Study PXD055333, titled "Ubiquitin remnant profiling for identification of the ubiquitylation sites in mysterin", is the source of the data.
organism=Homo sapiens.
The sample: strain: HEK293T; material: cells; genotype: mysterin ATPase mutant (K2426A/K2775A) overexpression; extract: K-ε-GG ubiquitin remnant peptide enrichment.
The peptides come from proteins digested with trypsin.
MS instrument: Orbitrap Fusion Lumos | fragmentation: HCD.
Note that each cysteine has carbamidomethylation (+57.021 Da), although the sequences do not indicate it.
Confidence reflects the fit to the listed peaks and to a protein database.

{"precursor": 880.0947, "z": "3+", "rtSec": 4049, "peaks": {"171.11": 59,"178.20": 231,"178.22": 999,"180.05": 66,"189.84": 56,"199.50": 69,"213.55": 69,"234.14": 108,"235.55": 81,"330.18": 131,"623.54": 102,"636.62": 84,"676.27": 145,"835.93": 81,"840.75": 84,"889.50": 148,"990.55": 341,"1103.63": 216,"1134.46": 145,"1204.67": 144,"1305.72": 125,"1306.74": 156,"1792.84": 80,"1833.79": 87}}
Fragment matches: 234.14 -> y2 +SK; 889.50 -> y8; 990.55 -> y9 +T; 1103.63 -> y10 +L; 1204.67 -> y11 +T; 1305.72 -> y12 +T; 330.18 -> b2 +SK[GG]; 676.27 -> b5 +ADC; 1134.46 -> b9; 1833.79 -> b16-NH3; 1306.74 -> y12 iso1
Putative peptide: SK[GG]ADCPTMEAQTTLTTNDIVISK
Est. probability: 0.90
Modifications: a diglycine remnant of ubiquitin on K2; Molecular formula: C108H184N30O42S2; Organism: Homo sapiens; Order not shown by the fragments: S1-K2, A3-C5, P6-E9, A10-Q11, T16-I21, S22-K23